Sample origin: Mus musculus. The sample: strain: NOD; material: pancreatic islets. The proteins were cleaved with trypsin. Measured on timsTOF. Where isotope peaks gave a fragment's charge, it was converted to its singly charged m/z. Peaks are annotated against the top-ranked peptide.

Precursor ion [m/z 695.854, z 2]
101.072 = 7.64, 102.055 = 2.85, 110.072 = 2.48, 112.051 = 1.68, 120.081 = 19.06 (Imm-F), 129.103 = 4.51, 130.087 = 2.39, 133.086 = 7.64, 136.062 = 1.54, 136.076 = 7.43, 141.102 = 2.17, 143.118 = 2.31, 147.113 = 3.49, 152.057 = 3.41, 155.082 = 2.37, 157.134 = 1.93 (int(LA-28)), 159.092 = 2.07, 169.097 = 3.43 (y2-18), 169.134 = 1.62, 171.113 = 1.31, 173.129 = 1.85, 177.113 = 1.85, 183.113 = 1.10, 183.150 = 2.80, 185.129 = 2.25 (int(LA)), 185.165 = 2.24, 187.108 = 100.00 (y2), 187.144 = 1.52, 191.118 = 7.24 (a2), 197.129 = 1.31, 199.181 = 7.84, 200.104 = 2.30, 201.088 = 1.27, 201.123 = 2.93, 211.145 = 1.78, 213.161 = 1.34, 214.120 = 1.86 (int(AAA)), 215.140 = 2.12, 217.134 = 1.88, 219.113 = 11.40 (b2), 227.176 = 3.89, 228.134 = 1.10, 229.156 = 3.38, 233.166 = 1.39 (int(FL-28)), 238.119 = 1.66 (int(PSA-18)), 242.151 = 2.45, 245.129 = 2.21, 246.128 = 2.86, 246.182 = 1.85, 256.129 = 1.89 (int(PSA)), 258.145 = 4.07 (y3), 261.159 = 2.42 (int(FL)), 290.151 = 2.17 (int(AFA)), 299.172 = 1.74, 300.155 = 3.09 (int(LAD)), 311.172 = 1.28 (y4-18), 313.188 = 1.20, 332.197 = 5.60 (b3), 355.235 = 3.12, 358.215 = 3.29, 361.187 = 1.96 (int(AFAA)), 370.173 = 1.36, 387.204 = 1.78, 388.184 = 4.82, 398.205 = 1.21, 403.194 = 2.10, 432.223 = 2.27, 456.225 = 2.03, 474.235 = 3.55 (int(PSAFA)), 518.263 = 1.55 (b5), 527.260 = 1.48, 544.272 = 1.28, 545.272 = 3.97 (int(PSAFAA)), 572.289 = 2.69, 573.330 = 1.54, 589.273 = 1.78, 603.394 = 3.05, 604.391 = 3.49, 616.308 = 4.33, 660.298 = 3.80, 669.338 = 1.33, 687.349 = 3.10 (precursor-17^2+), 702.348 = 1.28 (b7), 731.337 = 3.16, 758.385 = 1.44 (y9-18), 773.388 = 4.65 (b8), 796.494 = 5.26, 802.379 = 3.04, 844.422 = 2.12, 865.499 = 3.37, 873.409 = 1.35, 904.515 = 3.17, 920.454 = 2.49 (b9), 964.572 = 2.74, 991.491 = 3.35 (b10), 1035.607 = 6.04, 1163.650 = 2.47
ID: AFLADPSAFAAAAPA 99%
Modifications: none
Chemical formula: C65H95N15O19
Matched intensity: 51%
Backbone bonds with an ion: 9 of 14
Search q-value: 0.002
Protein's organism: Mus musculus
Cleavage: one end was not made by the enzyme